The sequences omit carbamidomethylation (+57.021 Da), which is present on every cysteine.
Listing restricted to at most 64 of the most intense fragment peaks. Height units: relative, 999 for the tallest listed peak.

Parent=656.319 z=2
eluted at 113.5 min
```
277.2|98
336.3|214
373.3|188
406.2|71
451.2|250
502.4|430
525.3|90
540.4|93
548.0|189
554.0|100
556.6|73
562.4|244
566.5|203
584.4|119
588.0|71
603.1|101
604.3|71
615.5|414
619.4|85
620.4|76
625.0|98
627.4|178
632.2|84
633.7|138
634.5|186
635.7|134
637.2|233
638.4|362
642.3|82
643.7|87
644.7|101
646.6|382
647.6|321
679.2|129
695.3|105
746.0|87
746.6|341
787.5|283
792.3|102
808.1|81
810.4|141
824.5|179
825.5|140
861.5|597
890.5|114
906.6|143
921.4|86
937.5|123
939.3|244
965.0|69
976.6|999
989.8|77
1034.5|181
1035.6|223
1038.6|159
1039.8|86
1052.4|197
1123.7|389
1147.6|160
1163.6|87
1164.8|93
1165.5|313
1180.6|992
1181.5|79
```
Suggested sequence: MGFDDMLELLK
Posterior probability: 99%
Formula: C58H94N12O18S2
Monoisotopic mass: 1310.6250 Da
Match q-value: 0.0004
Order taken from the database: none
Assignments: 976.6 is y8, 1180.6 is y10, 861.5 is y7, 502.4 is y4, 615.5 is y5, 1123.7 is y9, 746.6 is y6, 1165.5 is b10, 451.2 is b4, 939.3 is b8, 562.4 is y9++, 336.3 is b3, 1052.4 is b9, 373.3 is y3, 1034.5 is b9-H2O, 1147.6 is b10-H2O, 810.4 is b7, 679.2 is b6-H2O, 792.3 is b7-H2O, 1163.6 is y10-NH3, 921.4 is b8-H2O, 1181.5 is y10 isotope

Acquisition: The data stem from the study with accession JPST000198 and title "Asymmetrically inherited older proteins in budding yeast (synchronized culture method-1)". This one is from Saccharomyces cerevisiae. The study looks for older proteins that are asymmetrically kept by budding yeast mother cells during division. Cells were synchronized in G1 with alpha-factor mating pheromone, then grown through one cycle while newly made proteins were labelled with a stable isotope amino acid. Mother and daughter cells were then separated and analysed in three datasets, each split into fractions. Recorded for this sample: material: mother cells; treatment: alpha-factor synchronization; time: one cell cycle after G1 release; fraction: fraction 2. Digested with trypsin. The measurements were made on LTQ Orbitrap. Low-resolution MS/MS; allow 0.5 m/z on fragment masses.